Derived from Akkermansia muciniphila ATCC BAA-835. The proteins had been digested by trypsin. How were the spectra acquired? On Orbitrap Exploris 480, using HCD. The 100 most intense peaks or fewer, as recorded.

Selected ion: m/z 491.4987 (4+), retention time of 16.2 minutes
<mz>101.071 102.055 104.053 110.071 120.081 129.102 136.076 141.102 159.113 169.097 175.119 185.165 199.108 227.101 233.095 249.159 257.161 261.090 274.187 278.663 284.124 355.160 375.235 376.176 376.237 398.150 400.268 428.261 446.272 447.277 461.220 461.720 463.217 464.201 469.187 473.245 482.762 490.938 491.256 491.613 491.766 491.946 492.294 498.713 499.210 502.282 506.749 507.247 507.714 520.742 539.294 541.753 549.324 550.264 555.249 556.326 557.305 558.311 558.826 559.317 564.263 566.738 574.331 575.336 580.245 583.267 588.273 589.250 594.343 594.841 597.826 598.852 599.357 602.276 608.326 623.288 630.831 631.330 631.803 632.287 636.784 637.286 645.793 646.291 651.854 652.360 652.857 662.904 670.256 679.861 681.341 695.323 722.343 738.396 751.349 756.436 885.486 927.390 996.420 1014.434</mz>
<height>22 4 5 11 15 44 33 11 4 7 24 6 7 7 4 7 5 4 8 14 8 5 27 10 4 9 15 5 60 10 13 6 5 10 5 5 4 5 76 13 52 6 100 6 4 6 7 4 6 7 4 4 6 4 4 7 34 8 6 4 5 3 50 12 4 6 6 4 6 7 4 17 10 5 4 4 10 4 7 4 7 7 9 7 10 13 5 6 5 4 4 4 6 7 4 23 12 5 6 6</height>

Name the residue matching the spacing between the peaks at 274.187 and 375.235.
With a residue mass of 101.048, threonine (T) matches the gap of 101.048.

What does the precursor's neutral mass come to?
Take the m/z, subtract 1.00728, multiply what remains by 4, and you get 1961.966 Da.

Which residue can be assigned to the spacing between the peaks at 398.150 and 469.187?
Observed 71.037, residue mass 71.037, matched to alanine (A).

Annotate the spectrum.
{"175.119": "y1 +R", "274.187": "y2 +V", "375.235": "y3 +T", "446.272": "y4 +A", "574.331": "y5 +Q", "261.090": "b2 +ME", "398.150": "b3 +H", "469.187": "b4 +A", "670.256": "b6 +SN", "927.390": "b8 +KE", "464.201": "b8++", "520.742": "b9++ +I", "602.276": "b10++ +Y", "645.793": "b11++ +S", "695.323": "b12++ +V", "257.161": "y2-NH3", "428.261": "y4-H2O", "556.326": "y5-H2O", "557.305": "y5-NH3", "278.663": "y5-H2O++", "636.784": "b11-H2O++", "637.286": "b11-NH3++", "233.095": "a2", "101.071": "Q immonium", "102.055": "E immonium", "104.053": "M immonium", "110.071": "H immonium", "136.076": "Y immonium", "376.237": "y3 M+1", "447.277": "y4 M+1", "558.311": "y5-NH3 M+1", "559.317": "y5-NH3 M+2", "575.336": "y5 M+1", "646.291": "b11++ M+1"}

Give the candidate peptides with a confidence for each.
* MEHASNKEIYSVQATVR (99%)

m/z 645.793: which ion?
m/z 645.793 is due to b11++, that is, the first 11 residues (MEHASNKEIYS), charge 2+.

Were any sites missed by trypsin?
The chain stayed uncut after K7, which makes 1.